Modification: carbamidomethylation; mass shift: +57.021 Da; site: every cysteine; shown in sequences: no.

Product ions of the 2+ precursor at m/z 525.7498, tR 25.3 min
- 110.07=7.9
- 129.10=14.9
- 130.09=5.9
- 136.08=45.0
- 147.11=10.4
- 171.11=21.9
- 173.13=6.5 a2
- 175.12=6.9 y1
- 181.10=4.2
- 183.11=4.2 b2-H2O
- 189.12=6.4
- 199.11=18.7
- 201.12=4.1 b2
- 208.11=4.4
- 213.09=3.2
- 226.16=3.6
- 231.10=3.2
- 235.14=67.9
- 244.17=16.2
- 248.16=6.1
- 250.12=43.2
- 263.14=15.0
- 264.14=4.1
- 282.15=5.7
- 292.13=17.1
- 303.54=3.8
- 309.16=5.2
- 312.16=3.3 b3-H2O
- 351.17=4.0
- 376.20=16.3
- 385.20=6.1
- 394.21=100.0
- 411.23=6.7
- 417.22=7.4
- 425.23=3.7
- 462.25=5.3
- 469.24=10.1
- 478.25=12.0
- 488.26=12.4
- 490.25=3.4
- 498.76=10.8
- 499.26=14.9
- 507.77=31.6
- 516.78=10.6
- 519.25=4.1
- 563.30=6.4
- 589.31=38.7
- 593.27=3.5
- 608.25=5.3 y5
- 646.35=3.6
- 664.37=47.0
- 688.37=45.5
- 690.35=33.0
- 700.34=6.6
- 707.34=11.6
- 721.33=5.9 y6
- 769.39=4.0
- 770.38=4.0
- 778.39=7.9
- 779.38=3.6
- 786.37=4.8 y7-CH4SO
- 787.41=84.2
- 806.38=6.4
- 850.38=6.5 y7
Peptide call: VTEIDNM(+15.99)GR
Probability correct: 0.90
Mods: oxidation on M7
Elemental formula: C41H71N13O17S
Calculated mass: 1049.4812 Da
Intensity explained: 5%
Neutral mass: 1049.485 Da
Order taken from the database: V1-T2, D5-G8

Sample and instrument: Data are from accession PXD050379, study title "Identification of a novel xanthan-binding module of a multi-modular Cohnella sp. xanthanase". Source organism: Cohnella sp. Conditions of this sample: strain: 56 VKM B-36720; genome: JAZDQE000000000; material: culture supernatant (secretome); extract: in-gel tryptic digest. The proteins had been digested by trypsin. Fragmentation was carried out by HCD, with Q Exactive HF as the instrument.